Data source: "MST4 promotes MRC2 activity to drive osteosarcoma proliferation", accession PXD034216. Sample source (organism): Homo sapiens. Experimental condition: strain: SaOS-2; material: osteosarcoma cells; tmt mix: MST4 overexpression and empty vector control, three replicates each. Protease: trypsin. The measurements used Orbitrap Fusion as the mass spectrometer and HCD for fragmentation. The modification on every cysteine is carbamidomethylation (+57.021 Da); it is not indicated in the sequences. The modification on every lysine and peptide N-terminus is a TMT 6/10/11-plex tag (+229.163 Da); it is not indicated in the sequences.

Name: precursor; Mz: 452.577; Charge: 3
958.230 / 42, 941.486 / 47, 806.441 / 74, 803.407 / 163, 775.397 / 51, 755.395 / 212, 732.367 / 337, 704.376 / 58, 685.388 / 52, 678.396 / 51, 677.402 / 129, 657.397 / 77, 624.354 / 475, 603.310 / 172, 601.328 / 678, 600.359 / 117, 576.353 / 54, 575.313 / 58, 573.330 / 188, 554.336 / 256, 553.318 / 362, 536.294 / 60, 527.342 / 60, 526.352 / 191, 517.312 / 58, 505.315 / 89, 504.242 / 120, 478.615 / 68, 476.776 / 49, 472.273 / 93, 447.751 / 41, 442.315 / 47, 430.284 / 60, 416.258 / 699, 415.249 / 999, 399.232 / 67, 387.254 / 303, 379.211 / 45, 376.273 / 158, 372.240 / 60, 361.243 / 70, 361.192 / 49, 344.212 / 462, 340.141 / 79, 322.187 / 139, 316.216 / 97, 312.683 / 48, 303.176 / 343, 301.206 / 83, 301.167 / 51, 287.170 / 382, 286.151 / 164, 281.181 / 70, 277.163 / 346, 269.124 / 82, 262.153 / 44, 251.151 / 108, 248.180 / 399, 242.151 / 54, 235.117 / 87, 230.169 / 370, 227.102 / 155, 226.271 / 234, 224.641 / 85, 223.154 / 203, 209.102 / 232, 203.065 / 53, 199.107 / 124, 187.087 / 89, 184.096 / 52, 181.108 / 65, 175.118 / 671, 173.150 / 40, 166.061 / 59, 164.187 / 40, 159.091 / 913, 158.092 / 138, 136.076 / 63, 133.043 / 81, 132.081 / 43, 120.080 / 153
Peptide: NAWMAHIQR
Confidence: 99%
Elemental formula: C57[13C]4H95N18[15N]O14S
Monoisotopic mass: 1354.7131 Da
Cleavages seen: 8 of 8
Protein: Rho guanine nucleotide exchange factor 18 (ARHGEF18, Q6ZSZ5)
Measured neutral mass: 1354.709 Da
Order not fixed by the main ion series: none
Peak assignments: 175.118 y1; 303.176 y2; 416.258 y3; 553.318 y4; 277.163 y4++; 624.354 y5; 312.683 y5++; 755.395 y6; 344.212 b1; 415.249 b2; 601.328 b3; 732.367 b4; 803.407 b5; 158.092 y1-NH3; 286.151 y2-NH3; 399.232 y3-NH3; 536.294 y4-NH3; 316.216 a1; 387.254 a2; 573.330 a3; 704.376 a4; 181.108 int. AH-CO; 209.102 int. AH; 223.154 int. HI-CO; 242.151 int. IQ; 251.151 int. HI; 322.187 int. AHI; 340.141 int. MAH; 159.091 W immonium; 230.169 cleaved tag